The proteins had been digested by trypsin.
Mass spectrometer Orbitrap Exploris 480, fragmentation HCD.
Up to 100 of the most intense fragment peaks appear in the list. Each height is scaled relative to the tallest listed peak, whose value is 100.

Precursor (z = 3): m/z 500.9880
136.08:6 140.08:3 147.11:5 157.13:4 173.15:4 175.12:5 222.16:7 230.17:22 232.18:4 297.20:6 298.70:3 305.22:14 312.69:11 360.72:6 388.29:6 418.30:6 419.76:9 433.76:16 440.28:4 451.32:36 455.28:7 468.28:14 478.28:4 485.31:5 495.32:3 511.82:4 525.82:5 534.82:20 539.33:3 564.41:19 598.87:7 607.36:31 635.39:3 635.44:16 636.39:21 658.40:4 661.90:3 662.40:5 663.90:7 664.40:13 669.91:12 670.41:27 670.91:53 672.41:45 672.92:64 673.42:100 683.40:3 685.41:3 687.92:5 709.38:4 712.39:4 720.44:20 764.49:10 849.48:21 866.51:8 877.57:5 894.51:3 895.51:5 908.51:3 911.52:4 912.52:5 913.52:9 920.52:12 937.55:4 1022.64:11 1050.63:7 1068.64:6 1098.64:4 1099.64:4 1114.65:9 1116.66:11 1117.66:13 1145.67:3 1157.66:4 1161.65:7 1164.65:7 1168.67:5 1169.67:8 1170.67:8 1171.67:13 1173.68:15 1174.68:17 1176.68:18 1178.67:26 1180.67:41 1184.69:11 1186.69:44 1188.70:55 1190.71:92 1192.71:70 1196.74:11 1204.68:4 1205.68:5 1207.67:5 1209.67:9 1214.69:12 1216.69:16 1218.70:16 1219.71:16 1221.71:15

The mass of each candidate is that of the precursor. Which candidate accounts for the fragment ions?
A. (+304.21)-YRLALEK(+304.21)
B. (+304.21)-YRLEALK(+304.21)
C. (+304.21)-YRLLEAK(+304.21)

Result: B, (+304.21)-YRLEALK(+304.21). The b and y ions that match come to 7 for A, 12 for B and 7 for C.

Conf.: 99%
Peak identities:
* 136.08 = immonium Y
* 305.22 = cleaved tag
* 312.69 = b2++
* 360.72 = b3-NH3++
* 433.76 = b4++
* 440.28 = a1
* 451.32 = y1
* 468.28 = b1
* 525.82 = b6++
* 564.41 = y2
* 607.36 = b2-NH3
* 635.44 = y3
* 720.44 = b3-NH3
* 764.49 = y4
* 849.48 = b4-NH3
* 866.51 = b4
* 877.57 = y5
* 920.52 = b5-NH3
* 937.55 = b5
* 1022.64 = a6
* 1050.63 = b6